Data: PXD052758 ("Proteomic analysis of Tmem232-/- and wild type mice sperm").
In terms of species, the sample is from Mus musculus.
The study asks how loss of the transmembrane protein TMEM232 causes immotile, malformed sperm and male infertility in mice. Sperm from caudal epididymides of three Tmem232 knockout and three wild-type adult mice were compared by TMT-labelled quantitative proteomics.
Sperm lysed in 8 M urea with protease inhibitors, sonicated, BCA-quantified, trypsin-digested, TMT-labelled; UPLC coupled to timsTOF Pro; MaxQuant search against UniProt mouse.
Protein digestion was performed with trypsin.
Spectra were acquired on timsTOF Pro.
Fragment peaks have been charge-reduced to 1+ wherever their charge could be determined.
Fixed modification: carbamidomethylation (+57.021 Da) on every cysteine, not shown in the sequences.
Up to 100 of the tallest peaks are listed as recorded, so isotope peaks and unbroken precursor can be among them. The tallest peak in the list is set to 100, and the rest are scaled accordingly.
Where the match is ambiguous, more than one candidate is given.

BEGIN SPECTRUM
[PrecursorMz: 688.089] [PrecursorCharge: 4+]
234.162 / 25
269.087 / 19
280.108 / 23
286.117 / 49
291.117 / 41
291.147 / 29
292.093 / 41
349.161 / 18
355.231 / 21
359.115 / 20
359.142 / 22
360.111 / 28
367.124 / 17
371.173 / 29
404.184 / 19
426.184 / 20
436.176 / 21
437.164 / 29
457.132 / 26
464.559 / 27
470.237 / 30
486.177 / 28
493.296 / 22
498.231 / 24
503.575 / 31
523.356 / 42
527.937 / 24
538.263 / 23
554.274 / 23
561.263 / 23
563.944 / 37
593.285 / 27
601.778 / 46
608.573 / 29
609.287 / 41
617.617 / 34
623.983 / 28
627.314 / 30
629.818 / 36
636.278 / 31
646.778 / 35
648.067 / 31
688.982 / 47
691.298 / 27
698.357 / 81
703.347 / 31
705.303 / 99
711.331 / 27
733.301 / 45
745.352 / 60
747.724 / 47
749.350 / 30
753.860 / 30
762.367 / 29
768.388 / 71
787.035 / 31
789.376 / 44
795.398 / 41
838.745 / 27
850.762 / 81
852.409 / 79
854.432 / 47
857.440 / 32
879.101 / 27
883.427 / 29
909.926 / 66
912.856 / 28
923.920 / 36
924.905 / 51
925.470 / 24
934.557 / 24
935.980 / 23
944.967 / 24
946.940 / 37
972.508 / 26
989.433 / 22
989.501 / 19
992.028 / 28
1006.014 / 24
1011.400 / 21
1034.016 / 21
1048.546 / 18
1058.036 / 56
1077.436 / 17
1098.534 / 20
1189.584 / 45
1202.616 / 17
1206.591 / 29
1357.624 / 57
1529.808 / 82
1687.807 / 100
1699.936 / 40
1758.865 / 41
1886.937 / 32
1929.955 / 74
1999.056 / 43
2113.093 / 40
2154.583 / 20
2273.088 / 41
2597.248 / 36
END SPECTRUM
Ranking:
#1 NSFCQLLAKPCLQHSLADEKDFK	90%
Formula: C120H189N33O37S2
Calculated mass: 2748.3364 Da
Bonds covered: 7 of 22
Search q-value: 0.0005
Stretches of unproven order: S2-C4, A8-K9, P10-Q13, H14-L16, A17-K23
Fragment ions:
1687.807,y14
852.409,y7
747.724,y19+++
1189.584,y10
733.301,b6-NH3
2113.093,y18
1886.937,y16
879.101,y22+++
1048.546,y18-NH3++